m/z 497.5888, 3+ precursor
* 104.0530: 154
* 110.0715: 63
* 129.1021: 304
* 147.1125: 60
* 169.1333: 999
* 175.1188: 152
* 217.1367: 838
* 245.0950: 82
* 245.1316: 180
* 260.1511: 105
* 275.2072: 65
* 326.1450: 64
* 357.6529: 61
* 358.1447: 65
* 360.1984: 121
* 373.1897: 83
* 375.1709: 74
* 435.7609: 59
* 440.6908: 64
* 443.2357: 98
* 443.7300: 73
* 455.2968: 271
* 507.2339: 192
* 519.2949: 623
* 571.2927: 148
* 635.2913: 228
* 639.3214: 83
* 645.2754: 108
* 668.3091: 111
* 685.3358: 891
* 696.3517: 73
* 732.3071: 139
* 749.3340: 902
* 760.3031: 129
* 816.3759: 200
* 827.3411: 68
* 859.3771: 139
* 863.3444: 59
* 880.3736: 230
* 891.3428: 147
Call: VNSKEEN[+0.9840]GIPM[+15.9949]KK
Confidence: favoured
Other possibilities: VN[+0.9840]SKEENGIPM[+15.9949]KK [outside chance]
Precursor neutral mass: 1489.745 Da
Labelled peaks for the leading candidate:
519.2949 → y4+
129.1021 → y1-H2O+
455.2968 → y4-CH4SO+
104.0530 → imm. M
859.3771 → b8+
260.1511 → y4++
639.3214 → y11++
275.2072 → y2+
147.1125 → y1+

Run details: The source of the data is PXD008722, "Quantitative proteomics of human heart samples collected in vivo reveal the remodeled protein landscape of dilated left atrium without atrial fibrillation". Sample species: Homo sapiens. Sample conditions: material: right atrium biopsy; clinical group: mitral valve regurgitation; fraction: 12. Peptides were generated by digestion with trypsin. Spectra from Q Exactive, fragmentation method HCD.